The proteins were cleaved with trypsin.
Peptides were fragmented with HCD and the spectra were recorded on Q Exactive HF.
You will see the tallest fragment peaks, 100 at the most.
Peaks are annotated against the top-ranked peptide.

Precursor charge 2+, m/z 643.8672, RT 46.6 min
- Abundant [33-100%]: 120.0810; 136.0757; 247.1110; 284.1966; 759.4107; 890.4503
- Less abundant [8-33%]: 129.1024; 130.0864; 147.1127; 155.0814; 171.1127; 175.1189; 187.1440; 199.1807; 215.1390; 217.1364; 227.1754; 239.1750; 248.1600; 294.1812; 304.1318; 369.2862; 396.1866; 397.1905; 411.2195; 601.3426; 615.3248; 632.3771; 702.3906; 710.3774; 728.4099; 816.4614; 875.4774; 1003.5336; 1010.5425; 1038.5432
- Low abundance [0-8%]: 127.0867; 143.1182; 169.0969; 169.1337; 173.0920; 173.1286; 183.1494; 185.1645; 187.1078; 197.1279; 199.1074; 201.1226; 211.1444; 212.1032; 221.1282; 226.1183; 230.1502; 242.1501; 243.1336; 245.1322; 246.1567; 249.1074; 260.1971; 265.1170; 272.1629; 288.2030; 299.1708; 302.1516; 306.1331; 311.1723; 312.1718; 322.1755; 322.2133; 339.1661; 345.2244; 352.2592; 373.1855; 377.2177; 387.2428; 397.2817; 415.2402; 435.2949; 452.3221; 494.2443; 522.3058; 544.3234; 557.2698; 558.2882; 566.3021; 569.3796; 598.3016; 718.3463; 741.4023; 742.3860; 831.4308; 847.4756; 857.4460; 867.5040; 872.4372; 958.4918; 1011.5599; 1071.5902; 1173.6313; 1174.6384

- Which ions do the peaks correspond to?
  - 175.1189: y1
- 288.2030: y2
- 345.2244: y3
- 544.3234: y5
- 601.3426: y6
- 702.3906: y7
- 759.4107: y8
- 890.4503: y9
- 1003.5336: y10
- 1173.6313: y12
- 171.1127: b2
- 284.1966: b3
- 397.2817: b4
- 741.4023: y8-H2O
- 742.3860: y8-NH3
- 872.4372: y9-H2O
- 143.1182: a2
- 369.2862: a4
- 299.1708: int QGL
- 302.1516: int LMG
- 415.2402: int GLLM
- 1174.6384: y12 isotope

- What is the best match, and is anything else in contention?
  1) LGLLMGTGAQGLR (very high)